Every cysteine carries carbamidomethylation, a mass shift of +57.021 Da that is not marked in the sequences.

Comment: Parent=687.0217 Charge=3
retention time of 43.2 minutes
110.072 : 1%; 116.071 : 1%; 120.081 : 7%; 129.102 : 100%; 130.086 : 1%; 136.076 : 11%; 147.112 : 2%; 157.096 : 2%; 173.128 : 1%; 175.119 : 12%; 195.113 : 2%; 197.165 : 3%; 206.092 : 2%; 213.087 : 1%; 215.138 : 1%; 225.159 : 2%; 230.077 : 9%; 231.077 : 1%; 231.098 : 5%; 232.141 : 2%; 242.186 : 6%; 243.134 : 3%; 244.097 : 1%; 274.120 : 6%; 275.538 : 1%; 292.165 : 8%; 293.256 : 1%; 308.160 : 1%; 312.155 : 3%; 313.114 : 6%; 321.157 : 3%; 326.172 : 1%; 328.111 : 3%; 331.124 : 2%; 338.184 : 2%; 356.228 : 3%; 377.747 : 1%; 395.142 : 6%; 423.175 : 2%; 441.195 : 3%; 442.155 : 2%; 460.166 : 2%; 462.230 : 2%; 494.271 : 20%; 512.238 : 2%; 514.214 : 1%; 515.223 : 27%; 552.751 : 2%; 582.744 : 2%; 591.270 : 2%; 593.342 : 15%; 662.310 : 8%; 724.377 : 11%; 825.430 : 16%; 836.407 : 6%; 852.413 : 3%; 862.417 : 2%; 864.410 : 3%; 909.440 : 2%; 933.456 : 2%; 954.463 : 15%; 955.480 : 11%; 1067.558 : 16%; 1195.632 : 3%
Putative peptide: LKNDTEYKLETMVGVYR
Match confidence: 0.99
Could also be: n/a
PTMs: none; Chemical formula: C91H147N23O29S; Calculated monoisotopic mass: 2058.0456 Da; Precursor error: -1.1 ppm; Bond coverage: 11 of 16; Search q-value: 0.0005; Taxon: Arabidopsis thaliana
Fragment matches:
136.076: immonium Y
175.119: y1
225.159: b2-NH3
242.186: b2
313.114: int(NDT-H2O)
321.157: y2-NH3
331.124: int(NDT)
338.184: y2
356.228: b3
460.166: int(NDTE)
494.271: y4
593.342: y5
724.377: y6
825.430: y7
852.413: y14++
864.410: b7
909.440: y15++
954.463: y8
1067.558: y9
1195.632: y10

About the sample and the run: The sample material stems from Arabidopsis thaliana. Conditions of this sample: material: seedlings, 3 days old; strain: Col-0; genotype: pACTIN2::FLAG-eL18y transgenic; extract: anti-FLAG immunoprecipitate; method: in-gel digest, nanoLC-MS/MS Q Exactive. Protein cleavage by trypsin. The method of fragmentation was HCD.